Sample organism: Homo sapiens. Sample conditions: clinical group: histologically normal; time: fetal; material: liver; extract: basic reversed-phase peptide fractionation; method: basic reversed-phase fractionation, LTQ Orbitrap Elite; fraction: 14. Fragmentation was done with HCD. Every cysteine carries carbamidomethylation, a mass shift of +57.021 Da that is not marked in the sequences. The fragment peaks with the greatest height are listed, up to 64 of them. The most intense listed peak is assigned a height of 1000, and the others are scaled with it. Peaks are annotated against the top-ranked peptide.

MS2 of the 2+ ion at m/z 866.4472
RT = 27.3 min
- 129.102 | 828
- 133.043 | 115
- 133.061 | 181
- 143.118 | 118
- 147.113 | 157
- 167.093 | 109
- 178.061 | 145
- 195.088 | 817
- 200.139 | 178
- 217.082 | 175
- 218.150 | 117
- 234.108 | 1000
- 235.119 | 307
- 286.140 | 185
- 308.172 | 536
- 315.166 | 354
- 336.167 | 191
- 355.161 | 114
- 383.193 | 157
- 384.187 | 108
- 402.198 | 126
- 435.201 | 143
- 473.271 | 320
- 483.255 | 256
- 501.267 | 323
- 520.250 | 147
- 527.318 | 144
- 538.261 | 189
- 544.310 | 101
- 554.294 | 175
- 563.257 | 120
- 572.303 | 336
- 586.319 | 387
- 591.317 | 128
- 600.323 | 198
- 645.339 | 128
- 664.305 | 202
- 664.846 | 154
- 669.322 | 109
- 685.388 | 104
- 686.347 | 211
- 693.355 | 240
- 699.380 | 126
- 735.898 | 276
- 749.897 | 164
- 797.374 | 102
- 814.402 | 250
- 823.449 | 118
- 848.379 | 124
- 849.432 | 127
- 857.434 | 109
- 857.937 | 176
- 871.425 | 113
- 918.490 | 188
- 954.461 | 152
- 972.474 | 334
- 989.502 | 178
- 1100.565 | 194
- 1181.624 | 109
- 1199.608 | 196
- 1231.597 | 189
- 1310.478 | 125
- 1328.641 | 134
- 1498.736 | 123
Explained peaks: 133.061 y1 +N, 234.108 y2 +T, 918.490 y9, 200.139 b2 +KA, 315.166 b3 +D, 402.198 b4 +S, 501.267 b5 +V, 572.303 b6 +A, 686.347 b7 +N, 814.402 b8 +Q, 871.425 b9 +G, 972.474 b10 +T, 1100.565 b11 +K, 600.323 b12++ +V, 664.846 b13++ +E, 693.355 b14++ +G, 749.897 b15++ +I, 217.082 y2-NH3, 384.187 b4-H2O, 483.255 b5-H2O, 554.294 b6-H2O, 669.322 b7-NH3, 797.374 b8-NH3, 954.461 b10-H2O, 1181.624 b12-H2O, 591.317 b12-H2O++, 473.271 a5, 544.310 a6, 857.434 prec-H2O++, 857.937 prec-NH3++, 286.140 int VEG
Proposed sequence: KADSVANQGTKVEGITN (99%)
Chemical formula: C71H122N22O28; Bond coverage: 15 of 16; Protein match: Ribosome-binding protein 1 (RRBP1, Q9P2E9); Protein positions: 549-565